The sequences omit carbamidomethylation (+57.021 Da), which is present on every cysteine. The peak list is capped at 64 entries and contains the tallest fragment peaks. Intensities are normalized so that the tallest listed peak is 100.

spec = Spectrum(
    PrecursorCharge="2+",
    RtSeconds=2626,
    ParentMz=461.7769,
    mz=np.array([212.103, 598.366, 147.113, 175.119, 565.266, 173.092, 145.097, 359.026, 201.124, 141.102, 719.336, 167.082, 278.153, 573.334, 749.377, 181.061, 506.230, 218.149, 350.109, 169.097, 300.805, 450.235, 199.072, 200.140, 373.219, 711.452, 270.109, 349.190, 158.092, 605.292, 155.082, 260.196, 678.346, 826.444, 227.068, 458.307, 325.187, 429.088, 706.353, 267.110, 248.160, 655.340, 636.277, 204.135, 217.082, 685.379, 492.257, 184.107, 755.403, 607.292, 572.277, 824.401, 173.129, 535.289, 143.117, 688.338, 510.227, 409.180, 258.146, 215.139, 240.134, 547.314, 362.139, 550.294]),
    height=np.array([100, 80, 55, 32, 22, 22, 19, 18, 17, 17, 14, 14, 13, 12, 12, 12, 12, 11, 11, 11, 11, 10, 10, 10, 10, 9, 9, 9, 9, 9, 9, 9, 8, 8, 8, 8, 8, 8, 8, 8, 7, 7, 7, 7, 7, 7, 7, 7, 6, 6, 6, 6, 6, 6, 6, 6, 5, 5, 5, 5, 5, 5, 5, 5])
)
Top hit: PNIPKPTR
Estimated probability: 0.85
Mods: none
Precursor error: -0.4 ppm
Share of listed intensity explained: 31%
Precursor neutral mass: 921.539 Da
Cleavage: one end was not made by the enzyme
Residues the ladder does not order: P1-N2, P4-K5, P6-T7
Labelled peaks: 212.103 b2, 598.366 y5, 175.119 y1, 373.219 y3, 711.452 y6, 158.092 y1-NH3, 325.187 b3, 184.107 a2

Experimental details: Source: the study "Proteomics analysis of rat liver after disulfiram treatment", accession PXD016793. Sample species: Rattus norvegicus. Liver homogenized in sodium deoxycholate buffer, reduced/alkylated (TCEP, chloroacetamide), trypsin digested, SDB-RPS StageTip cleanup; nanoLC C18 120 min gradient, Q Exactive HF-X DDA top20 HCD positive mode; MaxQuant LFQ. Protease: trypsin. For these spectra the fragmentation method was HCD.